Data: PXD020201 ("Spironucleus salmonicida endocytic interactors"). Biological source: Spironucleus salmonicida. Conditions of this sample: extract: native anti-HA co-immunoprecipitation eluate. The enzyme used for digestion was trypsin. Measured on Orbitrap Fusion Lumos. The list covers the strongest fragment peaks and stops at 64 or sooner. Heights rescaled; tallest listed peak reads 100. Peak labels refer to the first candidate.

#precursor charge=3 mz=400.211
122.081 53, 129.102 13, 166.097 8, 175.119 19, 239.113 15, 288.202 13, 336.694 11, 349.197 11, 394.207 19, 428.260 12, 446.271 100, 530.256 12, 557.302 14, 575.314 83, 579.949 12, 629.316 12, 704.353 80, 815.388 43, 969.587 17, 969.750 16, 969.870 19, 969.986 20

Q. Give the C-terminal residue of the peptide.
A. R, arginine.

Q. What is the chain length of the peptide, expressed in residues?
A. 10 residues long.

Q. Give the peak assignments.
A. 175.12 [y(1)], 239.11 [b(2)], 288.20 [y(2)], 349.20 [b(3)-H2O], 394.21 [parent-H2O^3], 428.26 [y(4)-H2O], 446.27 [y(4)], 557.30 [y(5)-H2O], 575.31 [y(5)], 704.35 [y(6)], 815.39 [y(7)-NH3]

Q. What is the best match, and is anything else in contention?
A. HTKQEEGTLR (confident, 99%)

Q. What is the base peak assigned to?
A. The peak at m/z 446.271 is assigned to y(4), which represents the last 4 residues (GTLR), charge 1+.

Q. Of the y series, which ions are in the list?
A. y1, y2, y4, y5 and y6.

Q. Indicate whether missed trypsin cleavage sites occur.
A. Cleavage was missed after K3, for a total of 1.

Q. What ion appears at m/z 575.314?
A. Peak m/z 575.314 -> y(5): the last 5 residues (EGTLR), charge 1+.